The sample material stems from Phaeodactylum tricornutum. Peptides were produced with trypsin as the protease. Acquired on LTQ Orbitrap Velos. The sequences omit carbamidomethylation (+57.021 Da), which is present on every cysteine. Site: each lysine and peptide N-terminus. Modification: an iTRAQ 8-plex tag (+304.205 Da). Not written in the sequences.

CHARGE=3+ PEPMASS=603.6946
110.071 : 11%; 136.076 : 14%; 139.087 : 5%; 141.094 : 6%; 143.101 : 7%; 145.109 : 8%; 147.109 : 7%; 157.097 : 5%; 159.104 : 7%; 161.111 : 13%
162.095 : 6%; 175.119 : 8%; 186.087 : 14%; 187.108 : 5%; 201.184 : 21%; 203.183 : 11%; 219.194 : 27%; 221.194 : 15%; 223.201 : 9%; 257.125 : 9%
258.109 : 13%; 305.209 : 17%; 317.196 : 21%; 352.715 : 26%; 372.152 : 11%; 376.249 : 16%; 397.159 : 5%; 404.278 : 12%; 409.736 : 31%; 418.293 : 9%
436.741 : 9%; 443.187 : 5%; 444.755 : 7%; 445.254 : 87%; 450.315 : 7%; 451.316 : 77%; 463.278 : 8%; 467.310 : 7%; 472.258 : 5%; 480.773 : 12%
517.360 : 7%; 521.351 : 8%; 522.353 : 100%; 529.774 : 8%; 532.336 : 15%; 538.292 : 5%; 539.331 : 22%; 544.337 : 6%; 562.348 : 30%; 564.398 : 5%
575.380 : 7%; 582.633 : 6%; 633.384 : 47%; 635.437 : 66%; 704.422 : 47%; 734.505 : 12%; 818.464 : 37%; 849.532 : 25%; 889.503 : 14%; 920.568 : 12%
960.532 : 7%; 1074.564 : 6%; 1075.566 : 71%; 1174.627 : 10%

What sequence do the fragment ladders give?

The neutral mass is 1808.062 Da for the 3+ precursor at m/z 603.6946.

Take water plus a proton (19.018) as the start and read the y series from the C-terminus:
y1 451.316: +432.298 = K(+304.21)
y2 522.353: +71.037 = A
y3 635.437: +113.084 = L/I
y4 734.505: +99.068 = V
y5 849.532: +115.027 = D
y6 920.568: +71.036 = A
Difference between MH+ and the last y ion: 888.50 = a gap (residues unknown)

b ions read from the N-terminal end; the starting point is a proton (1.007):
b1 376.249: +375.242 = A with the terminal +304.21
b2 463.278: +87.029 = S
b3 562.348: +99.070 = V
b4 633.384: +71.036 = A
b5 704.422: +71.038 = A
b6 818.464: +114.042 = N
b7 889.503: +71.039 = A
b8 960.532: +71.029 = A
b9 1075.566: +115.034 = D
b10 1174.627: +99.061 = V
How far from the last b ion to MH+ minus water? 616.43 = a gap (residues unknown)

Record: peptide ASVAANAADVLAK, matched; mass 1808.062 Da, calculated. The mass differences alone cannot distinguish L from I.

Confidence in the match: 0.99
Fragment assignments: int AN 186.09 | int SV 187.11 | int AAN 257.13 | int AAD 258.11 | intact tag 305.21 | int NAAD 372.15 | b1 376.25 | y1 451.32 | b2 463.28 | y2 522.35 | b3-H2O 544.34 | b3 562.35 | b4 633.38 | y3 635.44 | b5 704.42 | y4 734.51 | b6 818.46 | y5 849.53 | b7 889.50 | y6 920.57 | b8 960.53 | b9 1075.57 | b10 1174.63